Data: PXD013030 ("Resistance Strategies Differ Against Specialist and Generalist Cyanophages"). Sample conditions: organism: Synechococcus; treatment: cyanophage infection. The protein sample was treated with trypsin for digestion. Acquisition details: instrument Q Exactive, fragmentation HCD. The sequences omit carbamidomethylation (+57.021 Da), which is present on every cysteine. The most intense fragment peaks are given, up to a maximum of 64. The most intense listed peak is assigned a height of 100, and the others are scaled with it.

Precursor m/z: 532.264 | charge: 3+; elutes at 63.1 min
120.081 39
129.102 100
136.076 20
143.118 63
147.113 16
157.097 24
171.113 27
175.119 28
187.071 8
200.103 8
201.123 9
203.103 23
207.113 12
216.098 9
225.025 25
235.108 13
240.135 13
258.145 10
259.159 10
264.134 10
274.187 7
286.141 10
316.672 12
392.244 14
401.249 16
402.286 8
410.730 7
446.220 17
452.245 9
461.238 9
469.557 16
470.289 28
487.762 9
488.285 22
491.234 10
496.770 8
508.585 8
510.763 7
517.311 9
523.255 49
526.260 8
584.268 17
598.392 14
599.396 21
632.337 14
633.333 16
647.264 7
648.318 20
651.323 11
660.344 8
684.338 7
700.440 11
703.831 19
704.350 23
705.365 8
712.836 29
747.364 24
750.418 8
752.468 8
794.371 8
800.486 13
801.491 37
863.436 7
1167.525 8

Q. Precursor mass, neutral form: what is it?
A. 1593.770 Da, from (m/z − 1.00728) × 3.

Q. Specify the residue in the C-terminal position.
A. R (arginine).

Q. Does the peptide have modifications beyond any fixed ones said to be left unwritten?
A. Yes, this peptide carries deamidation on N6.

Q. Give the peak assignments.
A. [(120.08, "imm(F)"), (143.12, "a2"), (171.11, "b2"), (175.12, "y1"), (259.16, "y4(2+)"), (274.19, "y2"), (316.67, "y5(2+)"), (402.29, "y3"), (491.23, "y8(2+)"), (508.59, "y13(3+)"), (517.31, "y4"), (526.26, "precursor-H2O(3+)"), (584.27, "y10(2+)"), (632.34, "y5"), (648.32, "y11(2+)"), (703.83, "y12-H2O(2+)"), (712.84, "y12(2+)"), (747.36, "y6"), (1167.53, "y10")]

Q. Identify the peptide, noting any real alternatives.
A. AVEKAN[Deamidated]SFDDDKVR [high, 98%]